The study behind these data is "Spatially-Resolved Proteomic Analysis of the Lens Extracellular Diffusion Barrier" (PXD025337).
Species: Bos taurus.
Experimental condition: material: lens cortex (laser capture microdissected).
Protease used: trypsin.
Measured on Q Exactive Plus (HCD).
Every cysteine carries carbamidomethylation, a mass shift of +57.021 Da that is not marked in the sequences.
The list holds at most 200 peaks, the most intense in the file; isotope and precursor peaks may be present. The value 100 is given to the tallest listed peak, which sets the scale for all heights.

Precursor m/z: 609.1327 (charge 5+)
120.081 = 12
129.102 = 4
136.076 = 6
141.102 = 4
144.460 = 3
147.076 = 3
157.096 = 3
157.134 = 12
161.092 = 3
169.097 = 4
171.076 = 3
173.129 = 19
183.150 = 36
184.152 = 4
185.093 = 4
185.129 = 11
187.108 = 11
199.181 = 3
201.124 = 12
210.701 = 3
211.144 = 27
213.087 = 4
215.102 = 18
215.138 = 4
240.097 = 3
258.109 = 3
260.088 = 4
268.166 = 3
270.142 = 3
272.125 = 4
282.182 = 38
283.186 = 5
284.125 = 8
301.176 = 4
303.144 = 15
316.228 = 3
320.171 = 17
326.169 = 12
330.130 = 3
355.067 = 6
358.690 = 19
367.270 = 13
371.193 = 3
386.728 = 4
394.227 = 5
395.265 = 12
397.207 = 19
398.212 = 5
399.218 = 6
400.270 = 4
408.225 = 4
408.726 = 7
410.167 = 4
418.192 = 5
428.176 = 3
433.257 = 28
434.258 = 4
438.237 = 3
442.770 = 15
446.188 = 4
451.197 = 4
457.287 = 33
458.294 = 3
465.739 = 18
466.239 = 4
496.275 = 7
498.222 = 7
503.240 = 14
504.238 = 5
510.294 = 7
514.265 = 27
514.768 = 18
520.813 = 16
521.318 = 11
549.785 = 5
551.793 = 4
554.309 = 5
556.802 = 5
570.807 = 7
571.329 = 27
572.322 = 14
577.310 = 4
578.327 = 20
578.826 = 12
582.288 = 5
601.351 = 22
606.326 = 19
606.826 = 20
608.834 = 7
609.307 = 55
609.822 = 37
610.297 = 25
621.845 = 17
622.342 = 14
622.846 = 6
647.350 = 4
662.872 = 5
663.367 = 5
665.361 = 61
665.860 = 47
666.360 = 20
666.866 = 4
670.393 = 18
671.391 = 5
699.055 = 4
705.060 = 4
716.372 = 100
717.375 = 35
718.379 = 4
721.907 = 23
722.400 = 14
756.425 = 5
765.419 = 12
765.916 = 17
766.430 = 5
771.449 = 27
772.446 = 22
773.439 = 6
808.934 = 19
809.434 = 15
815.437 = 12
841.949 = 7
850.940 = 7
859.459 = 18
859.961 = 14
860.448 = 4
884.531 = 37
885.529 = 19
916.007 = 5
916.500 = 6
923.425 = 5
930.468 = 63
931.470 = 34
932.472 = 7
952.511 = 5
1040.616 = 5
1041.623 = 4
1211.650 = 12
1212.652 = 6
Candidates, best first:
- YRIPADVDPLAITSSLSSDGVLTVNGPRK, secure, 99%
PTMs: none; Precursor mass error: +2.6 ppm; Explained intensity: 79%; Species: Bos taurus; Precursor neutral mass: 3040.627 Da; Residues the ladder does not order: Y1-R2, P4-A5, G20-V21, P27-K29
Peak assignments: [(129.102, "y1-H2O"), (136.076, "imm(Y)"), (141.102, "int(PA-CO)"), (157.096, "int(GV)"), (157.134, "int(LA-CO)"), (169.097, "int(PA)"), (173.129, "int(SL-CO)"), (183.150, "int(IP-CO)"), (184.152, "int(IP-CO) isotope"), (185.093, "int(DP-CO)"), (185.129, "int(LA)"), (187.108, "int(DV-CO)"), (201.124, "int(SL)"), (211.144, "int(IP)"), (213.087, "int(DP)"), (215.102, "int(DV)"), (215.138, "int(IT)"), (260.088, "int(SDG)"), (272.125, "int(DGV)"), (282.182, "int(IPA)"), (283.186, "int(IPA) isotope"), (284.125, "int(PAD)"), (301.176, "b5^2+"), (303.144, "b2-NH3"), (320.171, "b2"), (326.169, "int(DPL)"), (330.130, "int(DVD)"), (358.690, "b6^2+"), (395.265, "int(PLAI)"), (397.207, "int(IPAD)"), (398.212, "int(IPAD) isotope"), (399.218, "b7-H2O^2+"), (400.270, "y3"), (408.225, "b7^2+"), (433.257, "b3"), (434.258, "b3 isotope"), (442.770, "y8^2+"), (457.287, "y4"), (458.294, "y4 isotope"), (465.739, "b8^2+"), (466.239, "b8^2+ isotope"), (498.222, "int(PADVD)"), (514.265, "b9^2+"), (514.768, "b9^2+ isotope"), (520.813, "y10^2+"), (521.318, "y10^2+ isotope"), (554.309, "y5-NH3"), (570.807, "b10^2+"), (571.329, "y5"), (578.327, "y11^2+"), (578.826, "y11^2+ isotope"), (601.351, "b5"), (606.326, "b11^2+"), (606.826, "b11^2+ isotope"), (621.845, "y12^2+"), (622.342, "y12^2+ isotope"), (622.846, "y12^2+ 2nd isotope"), (662.872, "b12^2+"), (665.361, "y13^2+"), (665.860, "y13^2+ isotope"), (666.360, "y13^2+ 2nd isotope"), (666.866, "y13^2+ 3rd isotope"), (670.393, "y6"), (671.391, "y6 isotope"), (716.372, "b6"), (717.375, "b6 isotope"), (718.379, "b6 2nd isotope"), (721.907, "y14^2+"), (765.419, "y15^2+"), (765.916, "y15^2+ isotope"), (771.449, "y7"), (772.446, "y7 isotope"), (808.934, "y16^2+"), (809.434, "y16^2+ isotope"), (815.437, "b7"), (850.940, "y17-NH3^2+"), (859.459, "y17^2+"), (859.961, "y17^2+ isotope"), (884.531, "y8"), (885.529, "y8 isotope"), (916.007, "y18^2+"), (930.468, "b8"), (931.470, "b8 isotope"), (932.472, "b8 2nd isotope"), (1040.616, "y10"), (1041.623, "y10 isotope"), (1211.650, "b11"), (1212.652, "b11 isotope")]